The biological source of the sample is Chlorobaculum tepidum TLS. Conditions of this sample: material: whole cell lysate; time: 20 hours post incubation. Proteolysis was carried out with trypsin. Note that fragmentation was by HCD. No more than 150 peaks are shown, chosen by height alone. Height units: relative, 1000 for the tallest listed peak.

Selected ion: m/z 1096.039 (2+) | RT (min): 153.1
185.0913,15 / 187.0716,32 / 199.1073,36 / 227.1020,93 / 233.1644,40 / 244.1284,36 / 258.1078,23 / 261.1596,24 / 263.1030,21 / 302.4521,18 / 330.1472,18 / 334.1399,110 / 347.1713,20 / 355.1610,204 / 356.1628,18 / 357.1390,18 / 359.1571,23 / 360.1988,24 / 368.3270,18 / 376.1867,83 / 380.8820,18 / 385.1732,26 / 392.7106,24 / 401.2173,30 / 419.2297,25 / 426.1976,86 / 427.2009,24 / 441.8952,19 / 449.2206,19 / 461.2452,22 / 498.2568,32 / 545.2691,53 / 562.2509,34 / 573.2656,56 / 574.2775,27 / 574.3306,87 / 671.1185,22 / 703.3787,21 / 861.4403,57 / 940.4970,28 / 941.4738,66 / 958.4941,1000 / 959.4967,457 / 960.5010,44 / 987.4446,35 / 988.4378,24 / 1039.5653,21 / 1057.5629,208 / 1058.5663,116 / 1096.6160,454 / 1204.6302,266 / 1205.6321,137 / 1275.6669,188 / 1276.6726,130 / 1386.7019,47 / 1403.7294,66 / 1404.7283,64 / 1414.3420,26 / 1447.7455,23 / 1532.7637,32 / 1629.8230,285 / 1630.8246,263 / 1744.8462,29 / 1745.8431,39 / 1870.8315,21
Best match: ADFLDPEQAFVPSAELTANR (99%)
PTMs: none; Chemical formula: C97H147N25O33; Monoisotopic mass: 2190.0593 Da; Cleavages seen: 15 of 19; From protein: Thiol:disulfide interchange protein DsbD (dsbD, Q8KDH5); Position in protein: 12-31; Measured neutral mass: 2190.063 Da; Termini: one end was not made by the enzyme
Annotated peaks:
internal-PS 185.0913
b2 187.0716
internal-PE-CO 199.1073
internal-PE 227.1020
internal-FL-CO 233.1644
internal-EQ 258.1078
internal-FL 261.1596
internal-DF 263.1030
b3 334.1399
internal-QAF 347.1713
internal-PEQ 355.1610
internal-PEQ 13C 356.1628
y3 360.1988
internal-DFL 376.1867
internal-PSAE 385.1732
internal-PEQA 426.1976
internal-PEQA 13C 427.2009
y4 461.2452
internal-PSAEL 498.2568
b5 562.2509
internal-PEQAF 573.2656
y5 574.3306
y6 703.3787
y8 861.4403
y9-NH3 941.4738
y9 958.4941
y9 13C 959.4967
y9 13C2 960.5010
b9 987.4446
y10 1057.5629
y10 13C 1058.5663
y11 1204.6302
y11 13C 1205.6321
y12 1275.6669
y12 13C 1276.6726
y13-NH3 1386.7019
y13 1403.7294
y13 13C 1404.7283
y14 1532.7637
y15 1629.8230
y15 13C 1630.8246
y16 1744.8462
y16 13C 1745.8431